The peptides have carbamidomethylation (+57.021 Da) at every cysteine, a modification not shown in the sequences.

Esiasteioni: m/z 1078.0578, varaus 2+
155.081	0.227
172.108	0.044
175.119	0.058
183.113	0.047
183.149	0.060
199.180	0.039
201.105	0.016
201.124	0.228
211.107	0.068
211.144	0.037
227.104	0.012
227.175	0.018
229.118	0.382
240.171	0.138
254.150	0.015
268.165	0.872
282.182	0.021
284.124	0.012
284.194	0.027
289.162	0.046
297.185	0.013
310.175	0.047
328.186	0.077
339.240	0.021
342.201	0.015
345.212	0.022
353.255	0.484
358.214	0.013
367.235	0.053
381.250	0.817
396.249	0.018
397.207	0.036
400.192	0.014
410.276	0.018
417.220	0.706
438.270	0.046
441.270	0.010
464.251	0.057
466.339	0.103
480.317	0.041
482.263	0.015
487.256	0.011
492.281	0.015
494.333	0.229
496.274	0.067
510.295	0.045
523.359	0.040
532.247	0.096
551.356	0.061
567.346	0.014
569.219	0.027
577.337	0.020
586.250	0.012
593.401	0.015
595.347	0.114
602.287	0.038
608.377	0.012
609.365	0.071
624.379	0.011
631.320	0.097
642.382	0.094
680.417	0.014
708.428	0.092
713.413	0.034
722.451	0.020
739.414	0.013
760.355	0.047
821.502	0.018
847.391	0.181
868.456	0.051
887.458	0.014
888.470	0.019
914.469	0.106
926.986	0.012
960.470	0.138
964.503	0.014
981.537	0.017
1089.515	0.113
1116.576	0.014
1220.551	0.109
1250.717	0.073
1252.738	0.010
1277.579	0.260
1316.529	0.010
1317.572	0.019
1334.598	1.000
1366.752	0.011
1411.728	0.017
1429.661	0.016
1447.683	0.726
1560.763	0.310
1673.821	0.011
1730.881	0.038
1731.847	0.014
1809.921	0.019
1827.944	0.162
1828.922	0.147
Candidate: EVVPGLIIGGMELSEVDGANR
Estimated confidence: 99%
Theoretical neutral mass: 2154.0991 Da; Mass error: +0.9 ppm; Intensity explained: 78%; Bonds covered: 18 of 20; Protein: Thiamine thiazole synthase (thi4, U6EAH4); Organism: Verticillium dahliae; Measured neutral mass: 2154.101 Da; Order taken from the database: E1-V2, G18-A19
Peak annotations: 155.081 (int PG), 175.119 (y1), 199.180 (int LI-CO), 201.124 (a2), 211.107 (b2-H2O), 227.175 (int LI), 229.118 (b2), 254.150 (int VPG), 268.165 (int PGL), 284.194 (int GLI), 289.162 (y2), 310.175 (b3-H2O), 328.186 (b3), 367.235 (int VPGL), 381.250 (int PGLI), 400.192 (y4-NH3), 417.220 (y4), 464.251 (b5-H2O), 482.263 (b5), 494.333 (int PGLII), 532.247 (y5), 551.356 (int PGLIIG), 567.346 (a6), 577.337 (b6-H2O), 595.347 (b6), 631.320 (y6), 708.428 (b7), 760.355 (y7), 821.502 (b8), 847.391 (y8), 914.469 (y18++), 960.470 (y9), 1089.515 (y10), 1220.551 (y11), 1277.579 (y12), 1317.572 (y13-NH3), 1334.598 (y13), 1429.661 (y14-H2O), 1447.683 (y14), 1560.763 (y15), 1730.881 (y17), 1809.921 (y18-H2O), 1827.944 (y18)

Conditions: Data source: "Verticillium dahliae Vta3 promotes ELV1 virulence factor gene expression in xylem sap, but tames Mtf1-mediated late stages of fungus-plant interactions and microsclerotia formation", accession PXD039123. The sample derives from Verticillium dahliae JR2. Mycelium grown 5 days in potato dextrose medium; protein extraction, GFP-Trap agarose pull-down, chloroform-methanol extraction, trypsin digest with RapiGest, StageTip cleanup; nanoLC-MS/MS on Q Exactive HF (HCD), MaxQuant/Perseus label-free analysis. Sample conditions: strain: JR2; material: mycelium; medium: potato dextrose medium; time: 5 days growth; extract: GFP-Trap pull-down eluate. Protein cleavage by trypsin. Acquisition was done on Q Exactive HF. Where isotope peaks gave a fragment's charge, it was converted to its singly charged m/z.